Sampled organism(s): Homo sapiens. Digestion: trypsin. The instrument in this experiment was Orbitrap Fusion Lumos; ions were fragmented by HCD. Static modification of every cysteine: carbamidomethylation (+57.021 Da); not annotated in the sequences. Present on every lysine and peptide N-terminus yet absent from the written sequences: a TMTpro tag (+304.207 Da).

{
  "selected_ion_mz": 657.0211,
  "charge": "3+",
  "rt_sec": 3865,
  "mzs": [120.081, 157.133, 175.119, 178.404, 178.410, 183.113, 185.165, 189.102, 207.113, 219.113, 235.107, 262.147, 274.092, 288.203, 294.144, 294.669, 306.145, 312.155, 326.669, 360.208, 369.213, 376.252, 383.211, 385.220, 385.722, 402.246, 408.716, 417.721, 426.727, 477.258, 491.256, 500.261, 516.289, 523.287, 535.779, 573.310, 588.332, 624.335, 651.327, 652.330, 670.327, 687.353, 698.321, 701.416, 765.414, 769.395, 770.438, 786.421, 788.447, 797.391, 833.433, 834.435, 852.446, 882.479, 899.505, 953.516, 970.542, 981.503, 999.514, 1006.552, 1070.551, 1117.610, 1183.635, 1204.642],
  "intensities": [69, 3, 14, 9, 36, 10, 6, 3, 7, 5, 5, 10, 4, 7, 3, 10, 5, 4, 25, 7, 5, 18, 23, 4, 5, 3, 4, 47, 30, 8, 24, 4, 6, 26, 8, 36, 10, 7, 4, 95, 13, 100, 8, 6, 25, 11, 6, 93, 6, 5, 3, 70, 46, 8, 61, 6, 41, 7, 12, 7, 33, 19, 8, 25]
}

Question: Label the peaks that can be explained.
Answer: 120.081: imm F, 175.119: y1, 207.113: internal SF-CO, 219.113: internal FA, 235.107: internal SF, 288.203: y2, 306.145: internal SFA, 376.252: b1, 385.220: y3-NH3, 402.246: y3, 477.258: y9-NH3^2, 516.289: y4, 523.287: b2, 573.310: y5, 588.332: b3-CH4SO, 624.335: a3, 652.330: b3, 670.327: y6-NH3, 687.353: y6, 701.416: b4-CH4SO, 765.414: b4, 769.395: y7-NH3, 786.421: y7, 788.447: b5-CH4SO, 834.435: b5-H2O, 852.446: b5, 882.479: y8-NH3, 899.505: y8, 953.516: y9-NH3, 970.542: y9, 981.503: b6-H2O, 999.514: b6, 1006.552: b7-CH4SO, 1070.551: b7, 1117.610: y10, 1183.635: b8, 1204.642: y11

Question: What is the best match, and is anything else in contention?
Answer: AM(ox)ELSFALVNGNNIR
Conf.: 0.99
Other possibilities: nothing close